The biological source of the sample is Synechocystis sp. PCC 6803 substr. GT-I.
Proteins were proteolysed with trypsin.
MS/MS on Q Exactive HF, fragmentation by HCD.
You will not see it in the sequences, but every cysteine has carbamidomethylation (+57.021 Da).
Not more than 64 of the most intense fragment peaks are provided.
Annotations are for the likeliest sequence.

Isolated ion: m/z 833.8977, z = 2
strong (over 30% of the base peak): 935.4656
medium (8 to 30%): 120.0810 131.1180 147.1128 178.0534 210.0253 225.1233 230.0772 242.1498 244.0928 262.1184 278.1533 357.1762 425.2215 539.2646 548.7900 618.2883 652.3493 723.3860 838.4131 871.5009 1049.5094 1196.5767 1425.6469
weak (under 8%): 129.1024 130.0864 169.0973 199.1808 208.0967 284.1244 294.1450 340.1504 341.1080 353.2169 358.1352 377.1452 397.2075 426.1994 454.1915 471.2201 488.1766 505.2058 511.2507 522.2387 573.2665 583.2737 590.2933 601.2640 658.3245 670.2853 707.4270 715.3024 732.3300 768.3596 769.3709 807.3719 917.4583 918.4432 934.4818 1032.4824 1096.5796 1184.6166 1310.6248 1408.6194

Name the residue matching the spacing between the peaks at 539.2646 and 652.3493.
Peak-to-peak difference 113.0847; matches leucine or isoleucine (L/I), residue mass 113.0841.

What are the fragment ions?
{"147.1128": "y1", "278.1533": "y2", "425.2215": "y3", "539.2646": "y4", "652.3493": "y5", "723.3860": "y6", "838.4131": "y7", "935.4656": "y8", "1049.5094": "y9", "1196.5767": "y10", "1310.6248": "y11", "1425.6469": "y12", "242.1498": "b2", "357.1762": "b3", "471.2201": "b4", "618.2883": "b5", "732.3300": "b6", "129.1024": "y1-H2O", "130.0864": "y1-NH3", "522.2387": "y4-NH3", "918.4432": "y8-NH3", "1032.4824": "y9-NH3", "1408.6194": "y12-NH3", "225.1233": "b2-NH3", "340.1504": "b3-NH3", "454.1915": "b4-NH3", "601.2640": "b5-NH3", "715.3024": "b6-NH3", "590.2933": "a5", "230.0772": "int DN", "244.0928": "int QD", "262.1184": "int NF", "284.1244": "int PN(+0.98)A", "358.1352": "int QDN", "377.1452": "int DNF", "397.2075": "int PN(+0.98)AI", "505.2058": "int QDNF", "511.2507": "int PN(+0.98)AIN", "120.0810": "F immonium"}

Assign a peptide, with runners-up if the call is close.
{"LQDNFNPN(+0.98)AINFMK": "99%"}

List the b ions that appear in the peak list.
b2, b3, b4, b5 and b6.